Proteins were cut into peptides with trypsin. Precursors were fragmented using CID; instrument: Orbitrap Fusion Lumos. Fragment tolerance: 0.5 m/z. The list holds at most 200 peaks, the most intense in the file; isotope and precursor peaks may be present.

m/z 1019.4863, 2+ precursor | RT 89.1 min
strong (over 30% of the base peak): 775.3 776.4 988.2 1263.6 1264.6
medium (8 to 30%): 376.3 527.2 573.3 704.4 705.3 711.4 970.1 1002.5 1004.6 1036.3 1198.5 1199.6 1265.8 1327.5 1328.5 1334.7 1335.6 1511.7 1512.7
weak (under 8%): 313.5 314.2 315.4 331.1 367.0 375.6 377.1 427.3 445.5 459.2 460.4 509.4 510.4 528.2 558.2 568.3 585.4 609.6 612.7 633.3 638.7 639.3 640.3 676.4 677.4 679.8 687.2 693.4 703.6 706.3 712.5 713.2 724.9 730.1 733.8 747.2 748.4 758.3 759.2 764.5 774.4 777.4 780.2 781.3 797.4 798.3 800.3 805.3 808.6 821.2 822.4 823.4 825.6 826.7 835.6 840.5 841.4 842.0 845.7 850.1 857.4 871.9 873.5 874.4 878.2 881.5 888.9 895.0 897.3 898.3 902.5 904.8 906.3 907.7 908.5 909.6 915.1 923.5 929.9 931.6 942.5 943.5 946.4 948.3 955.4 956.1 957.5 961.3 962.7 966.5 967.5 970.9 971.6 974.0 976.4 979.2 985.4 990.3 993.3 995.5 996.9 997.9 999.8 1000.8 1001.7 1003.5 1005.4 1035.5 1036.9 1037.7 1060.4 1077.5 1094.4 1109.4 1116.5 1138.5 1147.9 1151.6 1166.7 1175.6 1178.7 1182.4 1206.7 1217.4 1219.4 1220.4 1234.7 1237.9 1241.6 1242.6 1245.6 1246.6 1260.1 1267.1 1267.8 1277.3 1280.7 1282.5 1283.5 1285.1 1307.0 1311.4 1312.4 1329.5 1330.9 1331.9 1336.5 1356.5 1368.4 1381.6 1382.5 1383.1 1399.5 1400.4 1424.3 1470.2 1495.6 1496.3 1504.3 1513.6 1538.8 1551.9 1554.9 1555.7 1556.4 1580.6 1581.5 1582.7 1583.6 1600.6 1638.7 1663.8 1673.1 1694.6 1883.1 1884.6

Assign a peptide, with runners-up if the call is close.
[TMT6plex]-DNNMAPYYEALC[Trioxidation]K[TMT6plex] (confidence 90%)

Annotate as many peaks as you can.
y1+ at 376.3; y2+ at 527.2; y3+ at 640.3; y4+ at 711.4; y8+ at 1263.6; y9+ at 1334.7; b2+ at 459.2; b3+ at 573.3; b4+ at 704.4; b5+ at 775.3; b7+ at 1035.5; b8+ at 1198.5; b9+ at 1327.5; b11+ at 1511.7; y5-H2O+ at 822.4; y8-H2O+ at 1245.6; b5-NH3+ at 758.3; b10-NH3+ at 1381.6; a4+ at 676.4; y2+ isotope at 528.2; y4+ isotope at 712.5; b5-NH3+ isotope at 759.2; b5+ isotope at 776.4; b10-NH3+ isotope at 1382.5

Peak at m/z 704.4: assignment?
The ion at m/z 704.4 is b4+, corresponding to the first 4 residues (DNNM), charge 1+.